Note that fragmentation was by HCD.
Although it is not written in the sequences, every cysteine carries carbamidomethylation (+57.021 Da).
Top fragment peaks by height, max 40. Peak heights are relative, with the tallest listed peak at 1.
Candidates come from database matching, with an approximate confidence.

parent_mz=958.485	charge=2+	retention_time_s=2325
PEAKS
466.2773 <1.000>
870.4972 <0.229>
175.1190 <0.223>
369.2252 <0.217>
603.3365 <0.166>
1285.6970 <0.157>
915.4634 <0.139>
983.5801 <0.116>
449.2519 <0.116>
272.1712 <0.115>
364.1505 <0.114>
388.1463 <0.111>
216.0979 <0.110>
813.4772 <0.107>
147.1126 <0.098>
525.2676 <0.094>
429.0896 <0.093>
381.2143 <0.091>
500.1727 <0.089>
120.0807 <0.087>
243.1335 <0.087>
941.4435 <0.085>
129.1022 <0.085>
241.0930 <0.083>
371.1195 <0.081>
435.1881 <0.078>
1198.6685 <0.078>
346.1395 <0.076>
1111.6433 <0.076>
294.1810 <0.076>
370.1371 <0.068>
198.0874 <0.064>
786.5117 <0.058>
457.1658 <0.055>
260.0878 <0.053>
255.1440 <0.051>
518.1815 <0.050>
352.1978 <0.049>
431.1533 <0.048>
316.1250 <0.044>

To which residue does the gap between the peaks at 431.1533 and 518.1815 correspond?
Difference 87.0282, in line with serine (S) (residue mass 87.0320).

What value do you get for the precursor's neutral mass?
Evaluating 2 × (m/z − 1.00728) gives 1914.955 Da.

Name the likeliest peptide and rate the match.
(+43.01)-SQGDSISSQLGPIHPPPR, probability 99%

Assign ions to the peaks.
y(1): 175.12
internal SQ-H2O: 198.09
internal SQ: 216.10
b(2)-H2O: 241.09
y(2)-NH3: 255.14
internal GDS: 260.09
y(2): 272.17
b(3): 316.13
y(3)-NH3: 352.20
y(3): 369.23
internal QGDS: 388.15
b(4): 431.15
y(4)-NH3: 449.25
y(4): 466.28
b(5)-H2O: 500.17
b(5): 518.18
y(5): 603.34
y(7): 813.48
y(8): 870.50
y(9): 983.58
y(10): 1111.64
y(11): 1198.67
y(12): 1285.70

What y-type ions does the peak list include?
y1, y2, y3, y4, y5, y7, y8, y9, y10, y11 and y12.

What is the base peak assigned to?
The ion at m/z 466.2773 is y(4), corresponding to the last 4 residues (PPPR), charge 1+.

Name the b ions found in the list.
b3, b4 and b5.

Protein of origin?
Far upstream element-binding protein 2 (KHSRP, Q92945), residues 125 to 142.